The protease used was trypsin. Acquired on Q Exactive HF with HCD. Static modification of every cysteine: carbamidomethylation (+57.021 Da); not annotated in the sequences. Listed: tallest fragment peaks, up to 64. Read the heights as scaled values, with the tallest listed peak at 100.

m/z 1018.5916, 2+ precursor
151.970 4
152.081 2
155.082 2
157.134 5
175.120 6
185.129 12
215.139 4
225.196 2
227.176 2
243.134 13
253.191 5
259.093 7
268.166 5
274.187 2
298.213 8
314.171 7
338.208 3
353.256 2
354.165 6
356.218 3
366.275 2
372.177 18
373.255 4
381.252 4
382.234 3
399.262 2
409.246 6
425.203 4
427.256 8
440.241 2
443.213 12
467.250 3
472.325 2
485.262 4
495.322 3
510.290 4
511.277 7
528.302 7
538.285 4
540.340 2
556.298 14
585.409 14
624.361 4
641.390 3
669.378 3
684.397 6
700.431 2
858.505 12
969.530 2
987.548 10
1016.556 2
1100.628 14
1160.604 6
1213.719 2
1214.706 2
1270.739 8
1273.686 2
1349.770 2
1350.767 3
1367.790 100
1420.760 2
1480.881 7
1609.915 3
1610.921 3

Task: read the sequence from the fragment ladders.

Since the precursor at m/z 1018.5916 has charge 2+, its neutral mass is 2035.169 Da.

y ladder from the C-terminus, baseline water + proton = 19.018:
y1 175.120: +156.102 = R
y2 274.187: +99.067 = V
y3 373.255: +99.068 = V
y4 472.325: +99.070 = V
y5 585.409: +113.084 = L/I
y6 700.431: +115.022 = D
y8 858.505: +158.074 = possibly A + S, or G + T
y9 987.548: +129.043 = E
y10 1100.628: +113.080 = L/I
y11 1213.719: +113.091 = L/I
y12 1270.739: +57.020 = G
y13 1367.790: +97.051 = P
y14 1480.881: +113.091 = L/I
y15 1609.915: +129.034 = E
Step from the final y ion to the whole peptide (MH+): 426.26 = a gap, left open

We read the b series from the N-terminus, starting from a proton (1.007):
b2 185.129: +184.122 = possibly A + L/I
b3 298.213: +113.084 = L/I
b4 427.256: +129.043 = E
b5 556.298: +129.042 = E
b6 669.378: +113.080 = L/I

Combined: (184.122 Da)LEELPGLLE(158.074 Da)DLVVVR. These steps give only the mass of each gap. L stands for leucine or isoleucine, which have the same mass.

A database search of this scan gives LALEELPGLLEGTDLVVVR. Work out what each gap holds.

184.122 = LA (calculated 184.121)
158.074 = GT (calculated 158.069)
Whole peptide: calculated 2035.157 Da, measured 2035.169.

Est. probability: 0.99
Peaks accounted for: 155.082: PG internal; 157.134: a2; 175.120: y1; 185.129: b2; 215.139: LE-CO internal; 227.176: LL internal; 243.134: LE internal; 259.093: EE internal; 268.166: LPG internal; 274.187: y2; 298.213: b3; 314.171: ALE internal; 338.208: LLE-H2O internal; 354.165: LEE-H2O internal; 356.218: LLE internal; 372.177: LEE internal; 373.255: y3; 381.252: LPGL internal; 399.262: a4; 409.246: b4-H2O; 427.256: b4; 443.213: ALEE internal; 472.325: y4; 485.262: LEEL internal; 510.290: PGLLE internal; 528.302: a5; 538.285: b5-H2O; 556.298: b5; 585.409: y5; 641.390: a6; 669.378: b6; 684.397: y13++; 700.431: y6; 858.505: y8; 969.530: y9-H2O; 987.548: y9; 1100.628: y10; 1213.719: y11; 1270.739: y12; 1349.770: y13-H2O; 1350.767: y13-NH3; 1367.790: y13; 1480.881: y14; 1609.915: y15; 1610.921: y15 iso1